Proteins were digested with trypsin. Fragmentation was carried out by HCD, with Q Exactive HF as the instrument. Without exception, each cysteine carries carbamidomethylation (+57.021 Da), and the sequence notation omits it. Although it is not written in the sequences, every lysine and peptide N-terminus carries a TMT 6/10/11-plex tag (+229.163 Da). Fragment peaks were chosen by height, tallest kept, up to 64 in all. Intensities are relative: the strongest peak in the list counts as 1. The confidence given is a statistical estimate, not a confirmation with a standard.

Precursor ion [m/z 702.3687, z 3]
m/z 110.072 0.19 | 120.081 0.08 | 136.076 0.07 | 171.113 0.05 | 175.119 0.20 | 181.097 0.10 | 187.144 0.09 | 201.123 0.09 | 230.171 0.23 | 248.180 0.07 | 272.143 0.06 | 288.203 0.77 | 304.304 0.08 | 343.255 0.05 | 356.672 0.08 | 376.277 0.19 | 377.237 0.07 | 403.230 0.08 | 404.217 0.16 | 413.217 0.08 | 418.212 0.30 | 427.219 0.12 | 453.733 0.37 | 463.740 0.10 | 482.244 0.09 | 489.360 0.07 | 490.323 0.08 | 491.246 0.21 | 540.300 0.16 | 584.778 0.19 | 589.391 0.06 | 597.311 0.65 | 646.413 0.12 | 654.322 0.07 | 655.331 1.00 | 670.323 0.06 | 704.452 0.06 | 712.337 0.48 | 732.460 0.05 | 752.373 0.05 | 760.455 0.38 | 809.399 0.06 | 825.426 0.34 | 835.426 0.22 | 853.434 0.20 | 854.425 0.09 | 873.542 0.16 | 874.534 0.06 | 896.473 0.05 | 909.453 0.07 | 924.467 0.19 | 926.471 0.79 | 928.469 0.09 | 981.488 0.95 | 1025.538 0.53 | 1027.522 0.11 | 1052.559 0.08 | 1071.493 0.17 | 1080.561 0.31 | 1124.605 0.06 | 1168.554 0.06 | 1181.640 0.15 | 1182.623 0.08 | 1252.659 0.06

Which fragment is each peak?
175.119: y1
288.203: y2
403.230: y3
597.311: y5
712.337: y6
356.672: y6++
825.426: y7
413.217: y7++
926.471: y8
463.740: y8++
1025.538: y9
1124.605: y10
1181.640: y11
1252.659: y12
377.237: b1
540.300: b2
655.331: b3
752.373: b4
853.434: b5
924.467: b6
981.488: b7
1080.561: b8
909.453: b15++
835.426: b5-H2O
896.473: a6
1052.559: a8
201.123: internal VT
110.072: immonium H
120.081: immonium F
136.076: immonium Y
230.171: cleaved tag

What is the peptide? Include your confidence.
FYDPTAGVVTLDGHDLR, probability 99%